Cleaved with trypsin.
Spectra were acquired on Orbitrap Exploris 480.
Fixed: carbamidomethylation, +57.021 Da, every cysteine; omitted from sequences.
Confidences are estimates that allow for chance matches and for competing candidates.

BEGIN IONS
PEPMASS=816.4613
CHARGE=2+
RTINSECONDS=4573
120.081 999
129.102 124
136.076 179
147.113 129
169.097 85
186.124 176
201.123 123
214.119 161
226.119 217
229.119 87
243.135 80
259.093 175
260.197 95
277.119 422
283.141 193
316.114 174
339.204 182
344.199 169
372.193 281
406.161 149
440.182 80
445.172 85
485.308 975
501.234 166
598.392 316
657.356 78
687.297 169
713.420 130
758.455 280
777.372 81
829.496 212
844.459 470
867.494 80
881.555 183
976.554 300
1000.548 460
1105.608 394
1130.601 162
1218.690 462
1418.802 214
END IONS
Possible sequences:
1. NVSIIEFAPYLLPR (0.90)
Molecular formula: C78H122N18O20
Calculated mass: 1630.9083 Da
Matched intensity: 38%
Bond coverage: 6 of 13
Precursor neutral mass: 1630.908 Da
Ion assignments: immonium F at 120.08, immonium Y at 136.08, a2 at 186.12, b2 at 214.12, b3-H2O at 283.14, y6 at 758.46, y7 at 829.50, y8 at 976.55, y9 at 1105.61, y10 at 1218.69, y12 at 1418.80